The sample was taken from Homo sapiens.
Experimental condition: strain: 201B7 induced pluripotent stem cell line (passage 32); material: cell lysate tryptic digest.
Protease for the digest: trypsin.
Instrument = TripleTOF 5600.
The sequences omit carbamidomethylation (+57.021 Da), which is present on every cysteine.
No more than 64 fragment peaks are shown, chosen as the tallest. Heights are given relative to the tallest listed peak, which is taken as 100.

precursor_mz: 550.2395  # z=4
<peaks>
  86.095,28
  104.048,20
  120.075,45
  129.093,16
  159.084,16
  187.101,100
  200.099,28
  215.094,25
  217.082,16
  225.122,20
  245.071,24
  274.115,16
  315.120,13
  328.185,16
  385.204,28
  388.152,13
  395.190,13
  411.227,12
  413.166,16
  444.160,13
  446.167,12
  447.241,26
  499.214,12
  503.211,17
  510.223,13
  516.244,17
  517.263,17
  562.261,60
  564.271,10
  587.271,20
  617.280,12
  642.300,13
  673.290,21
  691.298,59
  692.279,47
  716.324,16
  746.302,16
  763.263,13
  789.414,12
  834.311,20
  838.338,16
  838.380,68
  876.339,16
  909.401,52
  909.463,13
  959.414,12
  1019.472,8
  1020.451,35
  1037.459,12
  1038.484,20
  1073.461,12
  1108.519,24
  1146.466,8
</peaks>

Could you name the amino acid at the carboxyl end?
K (lysine).

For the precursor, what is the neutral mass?
The calculation (m/z − 1.00728) × 4 returns 2196.929 Da.

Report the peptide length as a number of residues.
It contains 19 residues.

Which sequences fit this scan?
DVLGMAQDEMAQAFEDWNK (confident, 99%)

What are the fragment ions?
  447.241 y3
  562.261 y4
  691.298 y5
  838.380 y6
  909.401 y7
  1037.459 y8
  1108.519 y9
  328.185 b3
  385.204 b4
  516.244 b5
  959.414 b9
  673.290 y5-H2O
  1019.472 y8-H2O
  1020.451 y8-NH3
  510.223 y8-H2O++
  446.167 internal MAQD
  86.095 imm L/I

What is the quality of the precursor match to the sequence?
The m/z should be 550.2437 in theory, so the error is -7.6 ppm.

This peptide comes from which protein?
6-phosphogluconate dehydrogenase, decarboxylating (PGD, P52209), residues 207 to 225.

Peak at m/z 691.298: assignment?
The m/z 691.298 peak is y5, meaning the last 5 residues (EDWNK), charge 1+.

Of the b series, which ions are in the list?
b3, b4, b5 and b9.